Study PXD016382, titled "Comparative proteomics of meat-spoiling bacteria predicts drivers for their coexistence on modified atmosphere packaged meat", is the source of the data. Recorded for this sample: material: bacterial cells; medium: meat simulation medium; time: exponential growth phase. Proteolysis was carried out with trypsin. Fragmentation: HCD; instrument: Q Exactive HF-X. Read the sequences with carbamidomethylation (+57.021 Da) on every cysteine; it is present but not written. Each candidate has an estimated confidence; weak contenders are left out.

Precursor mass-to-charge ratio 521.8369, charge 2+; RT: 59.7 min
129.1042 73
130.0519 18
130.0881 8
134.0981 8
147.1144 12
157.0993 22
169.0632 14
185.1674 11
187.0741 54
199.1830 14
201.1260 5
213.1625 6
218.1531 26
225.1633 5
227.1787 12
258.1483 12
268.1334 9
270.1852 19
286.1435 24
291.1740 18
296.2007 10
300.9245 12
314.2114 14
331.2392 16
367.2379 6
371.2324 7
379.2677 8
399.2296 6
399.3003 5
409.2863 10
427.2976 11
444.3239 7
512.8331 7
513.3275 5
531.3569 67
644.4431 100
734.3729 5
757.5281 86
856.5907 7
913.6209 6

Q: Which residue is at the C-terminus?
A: Lysine [K].

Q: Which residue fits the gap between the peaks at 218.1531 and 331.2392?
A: A residue mass of 113.0841, that of leucine or isoleucine (L/I), matches the observed gap of 113.0861.

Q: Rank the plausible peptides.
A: Q[+0.9840]GVILSIIAK, 99%

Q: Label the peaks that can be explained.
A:
- 129.1042: y1-H2O
- 130.0881: y1-NH3
- 147.1144: y1
- 157.0993: int(GV)
- 169.0632: b2-H2O
- 185.1674: int(VI-CO)
- 187.0741: b2
- 199.1830: int(IL-CO)
- 201.1260: y2-NH3
- 213.1625: int(VI)
- 218.1531: y2
- 227.1787: int(IL)
- 258.1483: a3
- 268.1334: b3-H2O
- 270.1852: int(GVI)
- 286.1435: b3
- 314.2114: y3-NH3
- 331.2392: y3
- 371.2324: a4
- 379.2677: y7^2
- 399.2296: b4
- 427.2976: y4-NH3
- 444.3239: y4
- 512.8331: precursor-H2O^2
- 513.3275: precursor-NH3^2
- 531.3569: y5
- 644.4431: y6
- 757.5281: y7
- 856.5907: y8
- 913.6209: y9

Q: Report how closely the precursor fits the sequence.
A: The theoretical value, m/z 521.8290, yields a relative error of +15.2 ppm.

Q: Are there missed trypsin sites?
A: It has none.

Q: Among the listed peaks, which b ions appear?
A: b2, b3 and b4.